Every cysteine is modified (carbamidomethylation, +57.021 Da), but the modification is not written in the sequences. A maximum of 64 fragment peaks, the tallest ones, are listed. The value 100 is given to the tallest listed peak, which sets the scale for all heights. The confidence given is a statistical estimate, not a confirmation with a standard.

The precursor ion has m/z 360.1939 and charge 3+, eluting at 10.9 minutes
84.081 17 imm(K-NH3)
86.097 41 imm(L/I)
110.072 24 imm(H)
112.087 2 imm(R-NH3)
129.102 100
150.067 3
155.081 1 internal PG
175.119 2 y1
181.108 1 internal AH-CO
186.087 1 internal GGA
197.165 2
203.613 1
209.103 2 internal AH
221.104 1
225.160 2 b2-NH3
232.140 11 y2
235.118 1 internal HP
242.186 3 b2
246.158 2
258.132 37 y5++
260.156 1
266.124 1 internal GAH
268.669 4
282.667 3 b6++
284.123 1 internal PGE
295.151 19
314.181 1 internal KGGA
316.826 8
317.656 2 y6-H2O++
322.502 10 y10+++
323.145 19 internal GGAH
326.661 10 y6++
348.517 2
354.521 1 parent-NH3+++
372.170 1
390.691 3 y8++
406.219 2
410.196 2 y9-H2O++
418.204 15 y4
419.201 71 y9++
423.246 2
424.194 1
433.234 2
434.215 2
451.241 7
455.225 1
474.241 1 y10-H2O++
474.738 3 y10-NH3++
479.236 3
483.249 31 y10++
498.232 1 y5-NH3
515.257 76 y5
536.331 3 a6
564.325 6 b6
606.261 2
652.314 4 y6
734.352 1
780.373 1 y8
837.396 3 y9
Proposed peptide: LKGGAHPGEGR - probable
Mods: none | Elemental formula: C45H75N17O14 | Theoretical neutral mass: 1077.5679 Da | Mass error: -7.5 ppm | Explained intensity: 71% | Cleavages seen: 8 of 10 | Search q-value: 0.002 | Protein: Lysyl oxidase homolog 3 (LOXL3, P58215) | Residues: 309-319 | Organism: Homo sapiens

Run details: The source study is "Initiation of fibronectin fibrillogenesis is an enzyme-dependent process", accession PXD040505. Organism(s): Homo sapiens. The protease used was trypsin. Note that fragmentation was by HCD.